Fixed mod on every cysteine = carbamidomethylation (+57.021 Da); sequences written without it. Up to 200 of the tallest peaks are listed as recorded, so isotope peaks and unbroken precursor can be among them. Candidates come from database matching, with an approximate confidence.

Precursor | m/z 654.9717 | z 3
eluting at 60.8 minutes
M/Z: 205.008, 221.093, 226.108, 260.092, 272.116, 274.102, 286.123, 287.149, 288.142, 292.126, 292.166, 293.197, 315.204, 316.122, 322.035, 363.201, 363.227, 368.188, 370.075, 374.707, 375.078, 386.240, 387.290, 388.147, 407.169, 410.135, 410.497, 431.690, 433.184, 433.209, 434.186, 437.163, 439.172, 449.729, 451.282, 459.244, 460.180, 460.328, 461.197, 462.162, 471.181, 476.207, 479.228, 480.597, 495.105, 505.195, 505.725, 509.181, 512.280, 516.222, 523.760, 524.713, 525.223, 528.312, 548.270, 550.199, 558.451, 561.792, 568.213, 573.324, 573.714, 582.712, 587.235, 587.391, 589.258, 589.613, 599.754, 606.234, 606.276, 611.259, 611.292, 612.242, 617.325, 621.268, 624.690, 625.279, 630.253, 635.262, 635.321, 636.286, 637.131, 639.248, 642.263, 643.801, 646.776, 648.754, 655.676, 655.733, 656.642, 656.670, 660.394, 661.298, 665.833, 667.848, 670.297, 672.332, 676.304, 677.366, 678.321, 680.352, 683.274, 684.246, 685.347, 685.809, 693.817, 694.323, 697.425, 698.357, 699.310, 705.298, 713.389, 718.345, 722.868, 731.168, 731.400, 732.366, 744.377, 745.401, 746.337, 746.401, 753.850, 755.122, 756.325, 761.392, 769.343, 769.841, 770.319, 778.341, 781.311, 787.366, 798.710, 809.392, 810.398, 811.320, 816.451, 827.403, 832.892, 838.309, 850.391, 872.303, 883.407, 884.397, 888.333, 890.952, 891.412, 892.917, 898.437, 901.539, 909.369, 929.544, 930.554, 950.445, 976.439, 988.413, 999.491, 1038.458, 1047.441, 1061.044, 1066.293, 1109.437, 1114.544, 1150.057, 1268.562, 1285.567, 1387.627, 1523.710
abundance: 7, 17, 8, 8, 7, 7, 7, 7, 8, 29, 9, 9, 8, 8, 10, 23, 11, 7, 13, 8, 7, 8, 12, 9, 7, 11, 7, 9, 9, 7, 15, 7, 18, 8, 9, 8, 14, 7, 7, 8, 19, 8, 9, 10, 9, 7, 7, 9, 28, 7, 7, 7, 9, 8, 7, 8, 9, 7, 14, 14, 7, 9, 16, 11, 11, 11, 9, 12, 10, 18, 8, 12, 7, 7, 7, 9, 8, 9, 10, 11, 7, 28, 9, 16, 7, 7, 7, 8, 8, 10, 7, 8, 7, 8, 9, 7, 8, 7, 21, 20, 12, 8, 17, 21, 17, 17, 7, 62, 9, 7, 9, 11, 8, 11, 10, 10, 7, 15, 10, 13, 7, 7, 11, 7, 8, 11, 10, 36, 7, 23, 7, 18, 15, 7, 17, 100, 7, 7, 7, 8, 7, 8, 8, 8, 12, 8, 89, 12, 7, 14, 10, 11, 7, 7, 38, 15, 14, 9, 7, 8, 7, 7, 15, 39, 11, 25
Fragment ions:
* 512.280 = y4
* 698.357 = y5 +W
* 827.403 = y6 +E
* 898.437 = y7 +A
* 449.729 = y7++
* 999.491 = y8 +T
* 1285.567 = y11 +GDN
* 693.817 = y12++ +T
* 221.093 = b2 +YG
* 292.126 = b3 +A
* 678.321 = b6 +VWT
* 680.352 = y5-H2O
* 809.392 = y6-H2O
* 548.270 = y9-H2O++
* 606.276 = y10-NH3++
* 1268.562 = y11-NH3
* 778.341 = y13-NH3++
* 891.412 = y16-H2O++
* 1047.441 = b10-H2O
* 274.102 = int. TGD
* 388.147 = int. TGDN
* 439.172 = int. WDH
* 460.180 = int. WTGD
* 568.213 = int. EWDH
* 694.323 = y12++ 13C
* 810.398 = y6-H2O 13C
Ranked matches: {"YGAVWTGDNTAEWDHLK": 0.99}
Mods: none
Elemental formula: C89H123N23O28
Theoretical neutral mass: 1961.8908 Da
Precursor mass error: +1.3 ppm
Intensity explained: 34%
Bond coverage: 9 of 16
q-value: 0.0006
Measured neutral mass: 1961.893 Da

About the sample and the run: Peptides were produced with trypsin as the protease. Measurements were performed with timsTOF Pro as the instrument.